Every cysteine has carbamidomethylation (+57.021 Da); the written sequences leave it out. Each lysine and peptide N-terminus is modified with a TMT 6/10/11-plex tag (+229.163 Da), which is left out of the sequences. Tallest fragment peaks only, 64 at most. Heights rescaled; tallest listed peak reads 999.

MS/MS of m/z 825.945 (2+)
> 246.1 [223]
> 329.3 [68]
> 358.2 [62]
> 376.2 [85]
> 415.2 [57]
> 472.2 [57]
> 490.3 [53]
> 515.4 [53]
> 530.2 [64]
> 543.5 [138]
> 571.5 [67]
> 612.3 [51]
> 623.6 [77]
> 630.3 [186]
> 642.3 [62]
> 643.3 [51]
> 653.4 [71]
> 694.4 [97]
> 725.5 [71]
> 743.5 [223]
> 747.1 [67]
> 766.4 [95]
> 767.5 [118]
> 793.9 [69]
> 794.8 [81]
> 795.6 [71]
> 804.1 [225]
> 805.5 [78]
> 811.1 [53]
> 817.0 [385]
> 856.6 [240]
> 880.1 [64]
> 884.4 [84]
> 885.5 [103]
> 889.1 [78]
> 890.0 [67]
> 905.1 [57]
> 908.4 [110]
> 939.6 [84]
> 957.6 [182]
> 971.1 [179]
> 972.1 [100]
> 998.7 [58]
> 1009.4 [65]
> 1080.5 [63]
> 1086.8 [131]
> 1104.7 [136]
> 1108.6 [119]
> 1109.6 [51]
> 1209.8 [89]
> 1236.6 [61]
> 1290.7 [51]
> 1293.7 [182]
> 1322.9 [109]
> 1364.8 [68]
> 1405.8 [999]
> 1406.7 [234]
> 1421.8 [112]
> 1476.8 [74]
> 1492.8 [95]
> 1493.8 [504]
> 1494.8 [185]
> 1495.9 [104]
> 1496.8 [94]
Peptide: GAGGASILTFWDAR
Assignment confidence: 99%
Chemical formula: C72[13C]4H116N19[15N]O21
Monoisotopic mass: 1649.8728 Da
Share of listed intensity explained: 53%
Measured neutral mass: 1649.875 Da
Specificity: one end was not made by the enzyme
Peaks accounted for:
> 246.1 [223] (y2)
> 329.3 [68] (none)
> 358.2 [62] (b2)
> 376.2 [85] (none)
> 415.2 [57] (b3)
> 472.2 [57] (b4)
> 490.3 [53] (none)
> 515.4 [53] (a5)
> 530.2 [64] (y4-NH3)
> 543.5 [138] (b5)
> 571.5 [67] (none)
> 612.3 [51] (b6-H2O)
> 623.6 [77] (none)
> 630.3 [186] (b6)
> 642.3 [62] (none)
> 643.3 [51] (none)
> 653.4 [71] (none)
> 694.4 [97] (y5)
> 725.5 [71] (b7-H2O)
> 743.5 [223] (b7)
> 747.1 [67] (none)
> 766.4 [95] (none)
> 767.5 [118] (none)
> 793.9 [69] (none)
> 794.8 [81] (none)
> 795.6 [71] (none)
> 804.1 [225] (none)
> 805.5 [78] (none)
> 811.1 [53] (none)
> 817.0 [385] (p-H2O²⁺)
> 856.6 [240] (b8)
> 880.1 [64] (none)
> 884.4 [84] (none)
> 885.5 [103] (none)
> 889.1 [78] (none)
> 890.0 [67] (none)
> 905.1 [57] (none)
> 908.4 [110] (y7)
> 939.6 [84] (b9-H2O)
> 957.6 [182] (b9)
> 971.1 [179] (none)
> 972.1 [100] (none)
> 998.7 [58] (none)
> 1009.4 [65] (none)
> 1080.5 [63] (none)
> 1086.8 [131] (none)
> 1104.7 [136] (b10)
> 1108.6 [119] (y9)
> 1109.6 [51] (y9 M+1)
> 1209.8 [89] (none)
> 1236.6 [61] (y11)
> 1290.7 [51] (b11)
> 1293.7 [182] (y12)
> 1322.9 [109] (none)
> 1364.8 [68] (y13)
> 1405.8 [999] (b12)
> 1406.7 [234] (b12 M+1)
> 1421.8 [112] (none)
> 1476.8 [74] (b13)
> 1492.8 [95] (none)
> 1493.8 [504] (none)
> 1494.8 [185] (none)
> 1495.9 [104] (none)
> 1496.8 [94] (none)

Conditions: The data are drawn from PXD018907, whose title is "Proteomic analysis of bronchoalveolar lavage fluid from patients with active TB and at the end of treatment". The sample was prepared from Homo sapiens. Recorded for this sample: material: bronchoalveolar lavage fluid supernatant; mixed groups: active TB pretreatment and end of treatment in one TMT set; extract: albumin and IgG depleted, C18 StageTip fractionated peptides; fraction: fraction 7. The peptides result from digestion with trypsin. The peptide ions were fragmented by CID; the mass spectrometer was Orbitrap Fusion Lumos. Fragment masses are of low resolution, good to about 0.5 m/z.